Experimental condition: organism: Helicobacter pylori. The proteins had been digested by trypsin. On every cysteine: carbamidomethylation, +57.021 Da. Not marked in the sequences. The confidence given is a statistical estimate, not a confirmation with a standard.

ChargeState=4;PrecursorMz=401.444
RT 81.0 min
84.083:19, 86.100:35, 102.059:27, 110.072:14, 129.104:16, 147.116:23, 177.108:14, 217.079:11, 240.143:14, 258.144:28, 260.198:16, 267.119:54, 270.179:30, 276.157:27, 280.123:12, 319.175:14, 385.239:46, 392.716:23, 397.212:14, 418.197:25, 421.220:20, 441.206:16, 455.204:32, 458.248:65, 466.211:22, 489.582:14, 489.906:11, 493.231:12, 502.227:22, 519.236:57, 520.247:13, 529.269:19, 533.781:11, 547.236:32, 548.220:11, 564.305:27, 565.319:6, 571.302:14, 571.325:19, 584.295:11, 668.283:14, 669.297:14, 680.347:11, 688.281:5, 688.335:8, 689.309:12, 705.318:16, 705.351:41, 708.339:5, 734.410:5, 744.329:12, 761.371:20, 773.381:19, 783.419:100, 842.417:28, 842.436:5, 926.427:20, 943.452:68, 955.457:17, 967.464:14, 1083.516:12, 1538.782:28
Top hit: M(ox)RNELTHSVNEEK, almost certain, 99%
Modified residues: oxidation on M1 | Molecular formula: C64H107N21O25S | Monoisotopic mass: 1601.7468 Da | Matched intensity: 39% | Bond coverage: 9 of 12 | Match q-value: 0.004 | Precursor neutral mass: 1601.747 Da
Assigned peaks:
84.083:19 "?", 86.100:35 "immonium L/I", 102.059:27 "?", 110.072:14 "immonium H", 129.104:16 "y1-H2O", 147.116:23 "y1", 177.108:14 "?", 217.079:11 "?", 240.143:14 "?", 258.144:28 "y2-H2O", 260.198:16 "?", 267.119:54 "?", 270.179:30 "?", 276.157:27 "y2", 280.123:12 "?", 319.175:14 "?", 385.239:46 "?", 392.716:23 "?", 397.212:14 "?", 418.197:25 "b3", 421.220:20 "?", 441.206:16 "b7-NH3++", 455.204:32 "?", 458.248:65 "?", 466.211:22 "?", 489.582:14 "?", 489.906:11 "?", 493.231:12 "b8++", 502.227:22 "y4-NH3", 519.236:57 "y4", 520.247:13 "y9-NH3++", 529.269:19 "?", 533.781:11 "?", 547.236:32 "b4", 548.220:11 "?", 564.305:27 "?", 565.319:6 "?", 571.302:14 "?", 571.325:19 "?", 584.295:11 "y10-H2O++", 668.283:14 "?", 669.297:14 "?", 680.347:11 "?", 688.281:5 "?", 688.335:8 "y6-NH3", 689.309:12 "?", 705.318:16 "?", 705.351:41 "y6", 708.339:5 "?", 734.410:5 "?", 744.329:12 "b6-NH3", 761.371:20 "b6", 773.381:19 "?", 783.419:100 "?", 842.417:28 "y7", 842.436:5 "?", 926.427:20 "y8-NH3", 943.452:68 "y8", 955.457:17 "?", 967.464:14 "b8-H2O", 1083.516:12 "?", 1538.782:28 "?"